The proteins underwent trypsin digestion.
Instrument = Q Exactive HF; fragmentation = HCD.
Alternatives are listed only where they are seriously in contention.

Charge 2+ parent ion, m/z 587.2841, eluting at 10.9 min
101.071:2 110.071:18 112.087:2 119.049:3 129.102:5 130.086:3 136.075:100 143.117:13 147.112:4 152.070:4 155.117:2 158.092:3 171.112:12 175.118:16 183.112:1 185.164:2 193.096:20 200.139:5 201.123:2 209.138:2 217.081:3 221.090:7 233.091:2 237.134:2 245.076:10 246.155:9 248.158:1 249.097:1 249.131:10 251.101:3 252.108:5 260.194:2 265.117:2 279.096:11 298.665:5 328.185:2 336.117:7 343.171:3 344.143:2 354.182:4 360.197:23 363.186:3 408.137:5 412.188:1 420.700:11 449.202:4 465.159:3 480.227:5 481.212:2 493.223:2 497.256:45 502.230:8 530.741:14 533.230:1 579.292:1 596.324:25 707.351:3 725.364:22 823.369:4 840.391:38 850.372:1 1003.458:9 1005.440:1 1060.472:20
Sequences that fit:
1. LGYDEVHNAR	99%
Modified residues: none
Calculated monoisotopic mass: 1172.5574 Da
Intensity explained: 89%
Cleavages seen: 9 of 9
Neutral mass: 1172.554 Da
Order not shown by the fragments: none
Peaks accounted for: 110.071 Imm-H, 112.087 Imm-R-NH3, 136.075 Imm-Y, 143.117 a2, 158.092 y1-NH3, 171.112 b2, 175.118 y1, 193.096 int GY-CO, 209.138 int VH-CO, 217.081 int DE-CO, 221.090 int GY, 237.134 int VH, 245.076 int DE, 246.155 y2, 251.101 int YD-CO, 252.108 int HN, 279.096 int YD, 298.665 y5^2+, 336.117 int GYD, 343.171 y3-NH3, 344.143 int DEV, 354.182 y6-H2O^2+, 360.197 y3, 363.186 y6^2+, 408.137 int YDE, 412.188 y7-NH3^2+, 420.700 y7^2+, 449.202 b4, 465.159 int GYDE, 480.227 y4-NH3, 493.223 y8-H2O^2+, 497.256 y4, 502.230 y8^2+, 530.741 y9^2+, 579.292 y5-NH3, 596.324 y5, 707.351 y6-H2O, 725.364 y6, 823.369 y7-NH3, 840.391 y7, 1003.458 y8, 1060.472 y9